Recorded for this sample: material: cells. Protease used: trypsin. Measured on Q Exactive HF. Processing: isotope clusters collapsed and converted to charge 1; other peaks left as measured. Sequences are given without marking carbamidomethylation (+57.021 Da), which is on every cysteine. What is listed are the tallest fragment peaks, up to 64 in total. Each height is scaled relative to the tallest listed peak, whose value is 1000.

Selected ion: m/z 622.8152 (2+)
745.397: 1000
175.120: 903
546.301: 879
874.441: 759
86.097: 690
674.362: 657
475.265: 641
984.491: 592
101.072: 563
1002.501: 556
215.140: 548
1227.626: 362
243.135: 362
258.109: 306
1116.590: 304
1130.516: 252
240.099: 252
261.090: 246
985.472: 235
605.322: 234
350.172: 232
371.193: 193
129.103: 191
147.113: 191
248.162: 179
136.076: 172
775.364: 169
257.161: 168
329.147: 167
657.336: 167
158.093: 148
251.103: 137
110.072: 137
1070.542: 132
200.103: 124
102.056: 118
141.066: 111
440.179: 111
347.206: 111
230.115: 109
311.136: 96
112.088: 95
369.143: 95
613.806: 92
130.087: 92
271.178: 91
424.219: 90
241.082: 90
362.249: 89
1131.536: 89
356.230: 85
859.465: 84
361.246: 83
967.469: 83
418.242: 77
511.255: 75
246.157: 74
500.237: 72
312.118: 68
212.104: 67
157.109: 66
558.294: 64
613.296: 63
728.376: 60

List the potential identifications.
1. LEQEAQAGATAR (confident)

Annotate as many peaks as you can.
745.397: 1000 [y8]
175.120: 903 [y1]
546.301: 879 [y6]
874.441: 759 [y9]
86.097: 690 [imm(L/I)]
674.362: 657 [y7]
475.265: 641 [y5]
984.491: 592 [y10-H2O]
101.072: 563 [imm(Q)]
1002.501: 556 [y10]
215.140: 548 [a2]
1227.626: 362 [unassigned]
243.135: 362 [b2]
258.109: 306 [internal EQ]
1116.590: 304 [unassigned]
1130.516: 252 [unassigned]
240.099: 252 [internal EQ-H2O]
261.090: 246 [unassigned]
985.472: 235 [y10-NH3]
605.322: 234 [unassigned]
350.172: 232 [unassigned]
371.193: 193 [b3]
129.103: 191 [unassigned]
147.113: 191 [unassigned]
248.162: 179 [unassigned]
136.076: 172 [unassigned]
775.364: 169 [unassigned]
257.161: 168 [unassigned]
329.147: 167 [internal QEA]
657.336: 167 [y7-NH3]
158.093: 148 [y1-NH3]
251.103: 137 [unassigned]
110.072: 137 [unassigned]
1070.542: 132 [unassigned]
200.103: 124 [internal AQ]
102.056: 118 [imm(E)]
141.066: 111 [unassigned]
440.179: 111 [unassigned]
347.206: 111 [y3]
230.115: 109 [internal GAT]
311.136: 96 [internal QEA-H2O]
112.088: 95 [imm(R-NH3)]
369.143: 95 [unassigned]
613.806: 92 [prec-H2O²⁺]
130.087: 92 [unassigned]
271.178: 91 [unassigned]
424.219: 90 [unassigned]
241.082: 90 [unassigned]
362.249: 89 [unassigned]
1131.536: 89 [y11]
356.230: 85 [unassigned]
859.465: 84 [unassigned]
361.246: 83 [unassigned]
967.469: 83 [unassigned]
418.242: 77 [y4]
511.255: 75 [unassigned]
246.157: 74 [y2]
500.237: 72 [b4]
312.118: 68 [unassigned]
212.104: 67 [internal GAT-H2O]
157.109: 66 [y1-H2O]
558.294: 64 [unassigned]
613.296: 63 [unassigned]
728.376: 60 [y8-NH3]

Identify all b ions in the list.
b2, b3 and b4.

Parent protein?
Lipoprotein signal peptidase (lspA2, A0ABY3ZAJ8), residues 41 to 52.

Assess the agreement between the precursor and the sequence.
Referenced to the computed m/z of 622.8151, the error is +0.1 ppm.